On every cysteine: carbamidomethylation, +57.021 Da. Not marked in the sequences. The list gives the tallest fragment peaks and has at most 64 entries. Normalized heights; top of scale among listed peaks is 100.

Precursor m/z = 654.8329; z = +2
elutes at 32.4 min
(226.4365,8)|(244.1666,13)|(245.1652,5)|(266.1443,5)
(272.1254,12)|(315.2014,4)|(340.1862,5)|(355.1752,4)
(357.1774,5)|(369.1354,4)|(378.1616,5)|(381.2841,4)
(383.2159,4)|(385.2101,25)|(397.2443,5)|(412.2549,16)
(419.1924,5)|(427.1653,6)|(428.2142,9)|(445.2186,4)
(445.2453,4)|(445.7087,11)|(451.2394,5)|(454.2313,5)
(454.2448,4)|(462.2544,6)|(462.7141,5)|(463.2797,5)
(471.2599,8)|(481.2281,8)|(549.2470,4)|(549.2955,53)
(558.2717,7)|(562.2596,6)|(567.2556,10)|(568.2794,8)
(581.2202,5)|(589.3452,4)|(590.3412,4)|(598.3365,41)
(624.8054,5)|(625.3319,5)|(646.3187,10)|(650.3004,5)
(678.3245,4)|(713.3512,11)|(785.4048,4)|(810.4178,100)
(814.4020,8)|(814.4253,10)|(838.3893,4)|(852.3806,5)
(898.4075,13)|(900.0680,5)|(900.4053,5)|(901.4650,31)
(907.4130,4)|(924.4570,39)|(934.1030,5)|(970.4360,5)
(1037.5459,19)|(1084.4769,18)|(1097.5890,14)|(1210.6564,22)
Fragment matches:
  244.1666 y2
  315.2014 y3
  412.2549 y4
  598.3365 y5
  810.4178 y7
  924.4570 y8
  1037.5459 y9
  272.1254 b3
  385.2101 b4
  646.3187 p-NH3++
  355.1752 int WPA
  357.1774 int ELN
  428.2142 int AELN
  454.2313 int ELNP
  567.2556 int PDWPA
Putative IDs: {"AAELNPDWPAPK": 0.99}
Precursor mass error: +0.2 ppm
Intensity explained: 44%
Backbone bonds with an ion: 7 of 11
Measured neutral mass: 1307.651 Da

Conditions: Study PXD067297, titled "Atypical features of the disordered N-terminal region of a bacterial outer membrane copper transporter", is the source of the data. Source species: Caulobacter vibrioides NA1000. Periplasmic/OM extraction with Zwittergent, FASP digestion with trypsin or trypsin/Glu-C, nanoElute C18 column, timsTOF Pro PASEF, Mascot search. The sample: strain: NA1000; medium: PYE. Proteins were proteolysed with trypsin. Which instrument? timsTOF Pro.